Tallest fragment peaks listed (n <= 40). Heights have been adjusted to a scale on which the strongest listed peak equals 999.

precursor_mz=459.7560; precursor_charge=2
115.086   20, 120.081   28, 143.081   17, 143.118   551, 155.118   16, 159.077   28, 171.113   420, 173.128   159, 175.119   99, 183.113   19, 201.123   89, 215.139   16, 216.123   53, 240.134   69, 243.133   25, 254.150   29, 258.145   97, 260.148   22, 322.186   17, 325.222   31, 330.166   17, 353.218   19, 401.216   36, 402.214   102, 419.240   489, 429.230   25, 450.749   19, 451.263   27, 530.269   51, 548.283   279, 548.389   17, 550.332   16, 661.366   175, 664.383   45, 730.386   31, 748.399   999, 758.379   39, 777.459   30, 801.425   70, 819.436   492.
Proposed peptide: VASLEPFR (high)
Modified residues: none | Error: +0.4 ppm | Explained intensity: 92% | Backbone bonds with an ion: 7 of 7 | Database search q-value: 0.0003 | Organism: Ramazzottius varieornatus | Order not fixed by the main ion series: none
Peak labels:
115.086   20 ?, 120.081   28 Imm-F, 143.081   17 ?, 143.118   551 a(2), 155.118   16 ?, 159.077   28 internal-AS, 171.113   420 b(2), 173.128   159 internal-SL-CO, 175.119   99 y(1), 183.113   19 internal-SL-H2O, 201.123   89 internal-SL, 215.139   16 internal-LE-CO, 216.123   53 ?, 240.134   69 b(3)-H2O, 243.133   25 internal-LE, 254.150   29 ?, 258.145   97 b(3), 260.148   22 ?, 322.186   17 y(2), 325.222   31 ?, 330.166   17 internal-SLE, 353.218   19 b(4)-H2O, 401.216   36 y(7)-H2O^2, 402.214   102 y(3)-NH3, 419.240   489 y(3), 429.230   25 ?, 450.749   19 parent-H2O^2, 451.263   27 ?, 530.269   51 y(4)-H2O, 548.283   279 y(4), 548.389   17 ?, 550.332   16 ?, 661.366   175 y(5), 664.383   45 ?, 730.386   31 y(6)-H2O, 748.399   999 y(6), 758.379   39 ?, 777.459   30 ?, 801.425   70 y(7)-H2O, 819.436   492 y(7).

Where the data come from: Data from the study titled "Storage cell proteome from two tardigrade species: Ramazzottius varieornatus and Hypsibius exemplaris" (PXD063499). Organisms in this study: Ramazzottius varieornatus and Hypsibius exemplaris. The sample: material: storage cells; treatment: starved 48 h. The sample was digested using trypsin. Instrument used: Orbitrap Exploris 480. Fragmentation used: HCD.